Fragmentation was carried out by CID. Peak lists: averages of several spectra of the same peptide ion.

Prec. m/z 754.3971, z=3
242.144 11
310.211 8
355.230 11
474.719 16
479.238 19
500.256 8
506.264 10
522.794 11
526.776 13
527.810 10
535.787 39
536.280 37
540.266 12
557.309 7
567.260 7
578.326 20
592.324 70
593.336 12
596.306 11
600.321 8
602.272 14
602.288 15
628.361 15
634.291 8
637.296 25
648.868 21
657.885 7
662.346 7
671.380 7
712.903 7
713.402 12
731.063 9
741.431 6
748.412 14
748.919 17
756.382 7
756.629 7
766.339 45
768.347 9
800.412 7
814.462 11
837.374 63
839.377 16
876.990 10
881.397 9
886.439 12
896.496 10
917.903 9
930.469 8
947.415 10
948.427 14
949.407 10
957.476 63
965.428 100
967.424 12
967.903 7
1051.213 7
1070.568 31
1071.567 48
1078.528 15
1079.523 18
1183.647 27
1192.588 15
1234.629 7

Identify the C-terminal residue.
K, lysine.

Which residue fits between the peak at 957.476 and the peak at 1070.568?
The residue mass of leucine or isoleucine (L/I) is 113.084, which matches the gap of 113.092.

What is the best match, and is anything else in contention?
1. TGLDKLEEALLLQAEMMDLK 99%

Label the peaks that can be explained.
242.144: internal LQ
355.230: internal LLQ
474.719: y8-NH3++
479.238: b9++
506.264: y4
526.776: b10-H2O++
535.787: b10++
536.280: b10++ 13C
592.324: b11++
596.306: y10++
628.361: b6
637.296: y5
648.868: b12++
712.903: b13++
713.402: b13++ 13C
748.412: b14++
748.919: b14++ 13C
766.339: y6
837.374: y7
886.439: b8
947.415: y8-H2O
948.427: y8-NH3
957.476: b9
965.428: y8
1070.568: b10
1071.567: y19-H2O++
1078.528: y9
1079.523: y9 13C
1183.647: b11

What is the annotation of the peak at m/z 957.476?
Assignment for m/z 957.476: b9, i.e. the first 9 residues (TGLDKLEEA), charge 1+.